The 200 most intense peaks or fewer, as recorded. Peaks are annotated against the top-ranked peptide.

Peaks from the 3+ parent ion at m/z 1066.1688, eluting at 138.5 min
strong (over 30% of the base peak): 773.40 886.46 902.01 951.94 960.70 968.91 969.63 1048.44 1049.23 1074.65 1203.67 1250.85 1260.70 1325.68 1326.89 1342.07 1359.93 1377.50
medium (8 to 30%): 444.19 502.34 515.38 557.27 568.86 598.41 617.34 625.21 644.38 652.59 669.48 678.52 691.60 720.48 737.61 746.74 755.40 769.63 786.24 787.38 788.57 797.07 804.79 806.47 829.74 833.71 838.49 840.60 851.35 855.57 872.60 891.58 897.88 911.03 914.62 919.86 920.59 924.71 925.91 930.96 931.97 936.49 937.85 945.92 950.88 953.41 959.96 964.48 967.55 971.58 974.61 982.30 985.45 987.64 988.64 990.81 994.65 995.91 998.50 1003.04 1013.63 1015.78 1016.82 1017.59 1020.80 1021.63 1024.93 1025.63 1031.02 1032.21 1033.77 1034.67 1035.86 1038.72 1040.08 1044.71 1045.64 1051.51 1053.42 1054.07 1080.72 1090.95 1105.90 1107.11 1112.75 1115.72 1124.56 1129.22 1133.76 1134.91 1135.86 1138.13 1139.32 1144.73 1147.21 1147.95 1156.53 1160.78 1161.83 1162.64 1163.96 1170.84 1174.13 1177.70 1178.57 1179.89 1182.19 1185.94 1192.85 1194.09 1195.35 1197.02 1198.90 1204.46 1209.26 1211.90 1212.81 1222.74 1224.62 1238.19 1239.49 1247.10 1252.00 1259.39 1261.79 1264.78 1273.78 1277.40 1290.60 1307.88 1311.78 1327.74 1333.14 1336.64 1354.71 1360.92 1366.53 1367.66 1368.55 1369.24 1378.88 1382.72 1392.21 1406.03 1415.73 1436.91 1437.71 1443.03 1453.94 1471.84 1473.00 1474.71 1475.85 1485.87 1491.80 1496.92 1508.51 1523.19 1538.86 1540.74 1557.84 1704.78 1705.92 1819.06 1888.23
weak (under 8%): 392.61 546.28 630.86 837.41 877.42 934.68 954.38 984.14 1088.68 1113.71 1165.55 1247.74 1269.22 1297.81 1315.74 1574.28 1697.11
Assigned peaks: 444.19 y4, 515.38 y5 +A, 644.38 y6 +E, 773.40 y7 +E, 886.46 y8 +I, 987.64 y9 +T, 1074.65 y10 +S, 1260.70 y11 +W, 630.86 y11^2, 1359.93 y12 +V, 1474.71 y13 +D, 1704.78 y15 +DD, 1135.86 b11, 1250.85 b12 +D, 1307.88 b13 +G, 1378.88 b14 +A, 804.79 b16^2 +ND, 968.91 b19^2 +DDV, 1105.90 b21^2 +WS, 1212.81 b23^2 +TI, 1277.40 b24^2 +E, 1342.07 b25^2 +E, 1377.50 b26^2 +A, 1406.03 b27^2 +G, 1252.00 b12 isotope, 1261.79 y11 isotope, 1360.92 y12 isotope
Assignment: NLGIHVASPVFDGANDDDVWSTIEEAGMAR[Label:13C(6)15N(4)]
Confidence in the match: confident, 99%
Modified residues: a heavy SILAC label on R30 | Elemental formula: C131[13C]6H208N34[15N]4O48S | Precursor error: +1.2 ppm | Cleavages seen: 17 of 29 | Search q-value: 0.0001 | Protein: DNA-directed RNA polymerase subunit beta (rpoB, A6QEJ4) | Species: Staphylococcus aureus | Observed mass: 3195.485 Da | Order taken from the database: N1-F11, M28-R30

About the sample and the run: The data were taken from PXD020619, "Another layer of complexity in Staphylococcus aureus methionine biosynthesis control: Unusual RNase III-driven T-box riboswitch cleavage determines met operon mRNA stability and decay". The sample derives from Staphylococcus aureus subsp. aureus str. Newman. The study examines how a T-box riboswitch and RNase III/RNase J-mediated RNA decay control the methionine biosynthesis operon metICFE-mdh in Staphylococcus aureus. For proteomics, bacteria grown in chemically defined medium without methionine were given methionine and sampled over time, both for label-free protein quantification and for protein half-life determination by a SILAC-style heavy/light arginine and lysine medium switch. Cleaved with trypsin. Fragmentation mode: CID. Expect fragment mass errors of up to 0.5 m/z.